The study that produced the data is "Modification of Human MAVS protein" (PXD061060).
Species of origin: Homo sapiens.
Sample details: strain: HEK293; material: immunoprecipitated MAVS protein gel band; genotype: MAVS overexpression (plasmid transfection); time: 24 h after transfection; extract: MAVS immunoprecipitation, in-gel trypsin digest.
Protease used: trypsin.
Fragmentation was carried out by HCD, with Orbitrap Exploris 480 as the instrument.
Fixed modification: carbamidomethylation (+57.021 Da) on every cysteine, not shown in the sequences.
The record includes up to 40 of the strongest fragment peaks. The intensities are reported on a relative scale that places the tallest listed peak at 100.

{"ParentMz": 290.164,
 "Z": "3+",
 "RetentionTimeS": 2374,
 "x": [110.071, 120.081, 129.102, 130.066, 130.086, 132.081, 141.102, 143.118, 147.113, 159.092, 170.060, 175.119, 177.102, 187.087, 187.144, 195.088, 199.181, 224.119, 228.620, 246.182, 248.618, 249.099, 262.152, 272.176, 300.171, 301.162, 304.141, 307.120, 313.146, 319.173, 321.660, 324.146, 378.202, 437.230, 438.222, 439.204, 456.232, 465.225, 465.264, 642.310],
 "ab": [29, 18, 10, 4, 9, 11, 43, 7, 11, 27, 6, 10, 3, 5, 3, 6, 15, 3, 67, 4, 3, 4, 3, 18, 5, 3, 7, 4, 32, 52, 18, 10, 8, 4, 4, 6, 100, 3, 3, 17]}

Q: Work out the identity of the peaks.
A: y1 (175.119) | y2 (262.152) | y3 (319.173) | y4 (456.232) | y4²⁺ (228.620) | y5 (642.310) | y5²⁺ (321.660) | y6²⁺ (378.202) | y3-H2O (301.162) | y4-H2O (438.222) | y4-NH3 (439.204) | y5-NH3²⁺ (313.146) | a2 (199.181) | int(HG) (195.088) | int(LW-CO) (272.176) | int(LW) (300.171) | int(WH) (324.146) | int(LWH) (437.230) | imm. H (110.071) | imm. W (159.092)

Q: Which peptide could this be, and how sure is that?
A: LLWHGSR, probability 0.99

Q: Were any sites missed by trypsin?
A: No missed cleavages.